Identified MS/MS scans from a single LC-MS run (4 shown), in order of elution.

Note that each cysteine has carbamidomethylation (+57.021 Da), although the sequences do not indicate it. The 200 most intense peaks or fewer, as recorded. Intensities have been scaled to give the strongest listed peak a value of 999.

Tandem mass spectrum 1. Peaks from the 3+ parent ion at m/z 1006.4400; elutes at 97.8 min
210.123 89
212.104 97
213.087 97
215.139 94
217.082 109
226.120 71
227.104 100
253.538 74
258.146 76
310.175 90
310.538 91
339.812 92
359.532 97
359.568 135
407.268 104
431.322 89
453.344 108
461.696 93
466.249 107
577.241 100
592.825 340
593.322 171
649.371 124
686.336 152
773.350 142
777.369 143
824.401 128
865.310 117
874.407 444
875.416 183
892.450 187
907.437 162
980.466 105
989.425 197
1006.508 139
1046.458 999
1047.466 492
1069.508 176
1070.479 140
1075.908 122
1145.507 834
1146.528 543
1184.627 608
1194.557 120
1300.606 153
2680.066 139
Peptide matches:
  KQ(deam)VYEEEYGSSLEDDVVGDTSGYYQR (85%)
  something unlisted (15%)
Modified residues: deamidation on Q2
Cleavages seen: 9 of 25
Source protein: Annexin A5 (ANXA5, P08758)
Peaks accounted for: b2 258.146, y3 466.249, y5 686.336, y6 773.350, y7 874.407, y7 iso1 875.416, y8 989.425, y9 1046.458, y9 iso1 1047.466, b8 1070.479, y10 1145.507

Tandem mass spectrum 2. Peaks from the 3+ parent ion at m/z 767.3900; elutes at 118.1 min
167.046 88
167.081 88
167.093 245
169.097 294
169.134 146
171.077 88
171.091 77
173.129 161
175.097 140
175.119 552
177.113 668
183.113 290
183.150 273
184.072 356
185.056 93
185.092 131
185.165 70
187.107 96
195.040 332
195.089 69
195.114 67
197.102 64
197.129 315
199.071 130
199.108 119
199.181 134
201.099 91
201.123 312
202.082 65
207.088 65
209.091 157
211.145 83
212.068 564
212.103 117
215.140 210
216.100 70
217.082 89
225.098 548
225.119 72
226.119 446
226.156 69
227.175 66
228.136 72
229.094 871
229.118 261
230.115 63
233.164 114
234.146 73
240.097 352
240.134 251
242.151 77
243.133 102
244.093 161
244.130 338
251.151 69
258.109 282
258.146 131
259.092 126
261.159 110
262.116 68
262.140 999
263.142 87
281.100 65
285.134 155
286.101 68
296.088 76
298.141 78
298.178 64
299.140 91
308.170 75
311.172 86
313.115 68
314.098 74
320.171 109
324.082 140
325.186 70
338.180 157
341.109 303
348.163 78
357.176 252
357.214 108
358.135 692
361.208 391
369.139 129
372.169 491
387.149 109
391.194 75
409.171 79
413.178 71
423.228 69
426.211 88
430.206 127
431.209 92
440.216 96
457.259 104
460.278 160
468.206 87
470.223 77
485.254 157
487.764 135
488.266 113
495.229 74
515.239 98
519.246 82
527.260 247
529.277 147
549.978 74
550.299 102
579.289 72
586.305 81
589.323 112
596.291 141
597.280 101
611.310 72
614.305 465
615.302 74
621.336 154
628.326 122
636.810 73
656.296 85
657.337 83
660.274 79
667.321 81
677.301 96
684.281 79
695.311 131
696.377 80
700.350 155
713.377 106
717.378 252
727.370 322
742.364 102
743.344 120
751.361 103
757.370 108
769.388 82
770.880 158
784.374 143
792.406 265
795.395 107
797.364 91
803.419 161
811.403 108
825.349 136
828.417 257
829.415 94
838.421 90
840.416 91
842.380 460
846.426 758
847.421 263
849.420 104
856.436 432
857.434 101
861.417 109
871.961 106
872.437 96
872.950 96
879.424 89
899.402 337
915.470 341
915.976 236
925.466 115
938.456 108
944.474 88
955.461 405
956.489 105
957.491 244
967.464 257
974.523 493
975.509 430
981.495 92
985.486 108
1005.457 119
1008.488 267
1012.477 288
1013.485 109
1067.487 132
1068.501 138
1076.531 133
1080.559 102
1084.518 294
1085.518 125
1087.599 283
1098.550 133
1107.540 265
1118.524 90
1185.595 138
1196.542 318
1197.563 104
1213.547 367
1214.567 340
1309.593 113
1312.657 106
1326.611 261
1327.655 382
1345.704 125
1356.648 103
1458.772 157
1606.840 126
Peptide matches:
  NNELSHFLEEIKEQEVVDK (99%)
Modified residues: none
Cleavages seen: 16 of 18
Source protein: Protein S100-B (S100B, P04271)
Peaks accounted for: int(LS-CO) 173.129, int(LS-H2O) 183.113, int(SH-CO) 197.102, a2 201.099, int(LS) 201.123, int(SH-H2O) 207.088, b2-NH3 212.068, int(EL-CO) 215.140, int(NE-CO) 216.100, int(SH) 225.098, b2 229.094, int(EV) 229.118, int(EQ-CO) 230.115, int(FL-CO) 233.164, int(EQ-H2O) 240.097, int(KE-H2O) 240.134, int(EL) 243.133, int(NE) 244.093, y2-H2O 244.130, int(EQ) 258.109, int(KE) 258.146, int(EE) 259.092, int(FL) 261.159, y2 262.140, y2 iso1 263.142, int(HF) 285.134, int(LSH-H2O) 320.171, int(LSH) 338.180, b3-NH3 341.109, b6++ 348.163, int(NEL) 357.176, b3 358.135, y3 361.208, int(EQE-H2O) 369.139, int(SHF) 372.169, int(EQE) 387.149, b7-NH3++ 413.178, y4 460.278, int(LSHF) 485.254, y8++ 487.764, y8++ iso1 488.266, int(FLEE) 519.246, int(HFLE) 527.260, y5 589.323, a6 667.321, b6-H2O 677.301, b6 695.311, y6-NH3 700.350, y6 717.378, y13++ 803.419, b7-NH3 825.349, y7-H2O 828.417, y7-H2O iso1 829.415, b7 842.380, y7 846.426, y14++ 871.961, y15++ 915.470, y15++ iso1 915.976, b8 955.461, y8-NH3 957.491, y8 974.523, b9-NH3 1067.487, b9 1084.518, b9 iso1 1085.518, y9 1087.599, b10 1213.547, b11-NH3 1309.593, y11 1345.704, y12 1458.772

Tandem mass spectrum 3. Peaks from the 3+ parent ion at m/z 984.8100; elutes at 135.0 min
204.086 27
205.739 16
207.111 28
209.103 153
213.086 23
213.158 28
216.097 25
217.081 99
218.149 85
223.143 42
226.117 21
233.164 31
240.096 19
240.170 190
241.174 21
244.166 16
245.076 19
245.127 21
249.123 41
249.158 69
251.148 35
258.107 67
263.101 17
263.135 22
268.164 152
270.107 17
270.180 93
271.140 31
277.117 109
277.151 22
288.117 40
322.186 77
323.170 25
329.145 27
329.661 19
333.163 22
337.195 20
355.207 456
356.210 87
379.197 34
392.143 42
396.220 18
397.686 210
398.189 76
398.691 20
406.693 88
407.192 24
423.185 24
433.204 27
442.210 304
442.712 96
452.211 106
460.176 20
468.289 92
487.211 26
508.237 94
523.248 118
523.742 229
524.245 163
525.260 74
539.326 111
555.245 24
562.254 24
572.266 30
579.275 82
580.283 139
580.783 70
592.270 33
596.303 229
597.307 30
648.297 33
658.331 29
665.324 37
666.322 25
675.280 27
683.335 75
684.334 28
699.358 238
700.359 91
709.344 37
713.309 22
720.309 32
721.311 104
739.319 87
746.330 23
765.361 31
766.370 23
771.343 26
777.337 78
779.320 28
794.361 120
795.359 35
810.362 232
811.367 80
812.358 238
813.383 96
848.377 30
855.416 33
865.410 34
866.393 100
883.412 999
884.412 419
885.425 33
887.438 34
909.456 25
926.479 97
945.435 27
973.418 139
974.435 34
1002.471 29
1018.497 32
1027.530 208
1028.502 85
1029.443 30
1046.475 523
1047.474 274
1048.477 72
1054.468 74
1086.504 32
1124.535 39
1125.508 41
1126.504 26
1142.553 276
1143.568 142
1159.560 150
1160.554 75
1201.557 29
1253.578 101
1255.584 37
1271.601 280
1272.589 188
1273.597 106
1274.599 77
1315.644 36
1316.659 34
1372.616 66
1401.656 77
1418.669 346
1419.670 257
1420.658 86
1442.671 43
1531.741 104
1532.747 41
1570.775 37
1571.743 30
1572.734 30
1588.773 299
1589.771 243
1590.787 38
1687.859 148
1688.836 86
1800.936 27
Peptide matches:
  (ac)-M(ox)ALQEASEAYLVGLFEDTNLCAIHAK (99%)
Modified residues: acetylation on the N-terminus and oxidation on M1
Cleavages seen: 14 of 25
Source protein: Histone H3.2 (H3C15, Q71DI3)
Peaks accounted for: y2 218.149, int(EAS-H2O) 270.107, int(LVG) 270.180, int(EAS) 288.117, int(AIH) 322.186, int(QEA) 329.145, y3-H2O 337.195, y3 355.207, y3 iso1 356.210, int(FED) 392.143, y4 468.289, y5 539.326, y6 699.358, y6 iso1 700.359, y8-NH3 909.456, y8 926.479, y9 1027.530, y10-H2O 1124.535, y10 1142.553, y11-H2O 1253.578, y11 1271.601, y12-NH3 1401.656, y12 1418.669, y12 iso1 1419.670, y13 1531.741, y13 iso1 1532.747, y14-H2O 1570.775, y14-NH3 1571.743, y14-NH3 iso1 1572.734, y14 1588.773, y14 iso1 1589.771, y14 iso2 1590.787, y15 1687.859, y16 1800.936

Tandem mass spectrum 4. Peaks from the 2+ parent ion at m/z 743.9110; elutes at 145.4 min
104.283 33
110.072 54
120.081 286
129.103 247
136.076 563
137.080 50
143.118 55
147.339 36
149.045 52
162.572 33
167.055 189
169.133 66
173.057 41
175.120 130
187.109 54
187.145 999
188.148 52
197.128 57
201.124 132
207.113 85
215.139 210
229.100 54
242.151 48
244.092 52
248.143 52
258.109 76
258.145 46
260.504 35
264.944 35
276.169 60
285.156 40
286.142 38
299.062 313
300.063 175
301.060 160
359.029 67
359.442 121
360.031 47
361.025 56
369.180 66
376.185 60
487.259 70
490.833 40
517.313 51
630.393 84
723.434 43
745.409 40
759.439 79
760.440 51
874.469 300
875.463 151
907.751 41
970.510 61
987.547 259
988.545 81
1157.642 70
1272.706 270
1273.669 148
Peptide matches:
  TIN(deam)GLLDELLQTR (98%)
Modified residues: deamidation on N3
Cleavages seen: 9 of 12
Peaks accounted for: y1 175.120, a2 187.145, a2 iso1 188.148, b2-H2O 197.128, b2 215.139, y2 276.169, int(IN(deam)G) 286.142, b4-H2O 369.180, y4 517.313, y5 630.393, y6 759.439, y6 iso1 760.440, y7 874.469, b9 970.510, y8 987.547, y8 iso1 988.545, y10 1157.642, y11 1272.706

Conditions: The sample analysed here came from Homo sapiens. Sample details: material: lymph node metastasis tissue; clinical group: metastatic melanoma; extract: tryptic peptides, SCX fractionated; method: nano-LC C18, Q Exactive top10 DDA; fraction: SCX fraction 500 mM KCl. How were the ions fragmented? By HCD.